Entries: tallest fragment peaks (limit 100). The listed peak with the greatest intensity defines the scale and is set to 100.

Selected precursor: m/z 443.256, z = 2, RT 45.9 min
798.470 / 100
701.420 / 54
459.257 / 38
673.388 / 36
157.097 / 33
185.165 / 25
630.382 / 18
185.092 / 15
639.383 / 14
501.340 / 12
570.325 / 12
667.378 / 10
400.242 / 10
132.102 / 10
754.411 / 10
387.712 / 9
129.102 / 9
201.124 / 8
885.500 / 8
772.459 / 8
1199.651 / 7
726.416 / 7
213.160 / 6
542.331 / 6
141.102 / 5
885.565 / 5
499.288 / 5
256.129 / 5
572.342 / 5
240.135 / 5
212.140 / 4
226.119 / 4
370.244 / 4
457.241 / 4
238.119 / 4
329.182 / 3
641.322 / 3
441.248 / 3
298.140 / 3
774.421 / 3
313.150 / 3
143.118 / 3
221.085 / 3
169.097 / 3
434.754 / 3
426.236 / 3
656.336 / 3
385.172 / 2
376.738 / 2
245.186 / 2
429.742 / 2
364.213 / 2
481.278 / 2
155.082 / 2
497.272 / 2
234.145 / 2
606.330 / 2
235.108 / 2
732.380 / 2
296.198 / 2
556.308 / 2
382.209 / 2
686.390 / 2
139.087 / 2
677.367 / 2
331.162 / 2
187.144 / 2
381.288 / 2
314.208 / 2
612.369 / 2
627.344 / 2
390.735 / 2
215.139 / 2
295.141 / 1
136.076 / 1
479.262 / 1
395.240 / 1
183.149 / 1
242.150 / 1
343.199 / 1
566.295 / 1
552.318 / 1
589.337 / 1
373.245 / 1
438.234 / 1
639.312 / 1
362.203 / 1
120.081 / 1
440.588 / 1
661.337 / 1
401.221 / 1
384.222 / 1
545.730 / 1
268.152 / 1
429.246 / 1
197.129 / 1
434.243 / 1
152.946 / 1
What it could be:
#1 SPAEKAGLL	99%
Modified residues: none | Molecular formula: C39H68N10O13 | Theoretical neutral mass: 884.4967 Da | Protein: Na(+)/H(+) exchange regulatory cofactor NHE-RF1 (NHERF1, O14745) | Protein positions: 46-54 | Species: Homo sapiens | Neutral mass: 884.497 Da
Assignments:
132.102	y1
245.186	y2
373.245	y4
501.340	y5
630.382	y6
701.420	y7
798.470	y8
185.092	b2
256.129	b3
385.172	b4
641.322	b7
754.411	b8
612.369	y6-H2O
390.735	y8-H2O++
238.119	b3-H2O
566.295	b6-H2O
157.097	a2
726.416	a8
885.500	precursor
141.102	PA-CO internal
169.097	PA internal
242.150	AGL internal
298.140	PAE internal
329.182	AEK internal
370.244	KAGL internal
426.236	PAEK internal
497.272	PAEKA internal

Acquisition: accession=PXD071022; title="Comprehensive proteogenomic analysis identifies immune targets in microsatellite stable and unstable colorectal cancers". The sample analysed here came from Homo sapiens. Conditions of this sample: material: primary tumor tissue (colon); clinical group: colorectal adenocarcinoma; extract: HLA class I peptides (W6/32 immunoprecipitation). No enzymatic digestion preceded the measurement of these peptides. Data acquired on Orbitrap Ascend.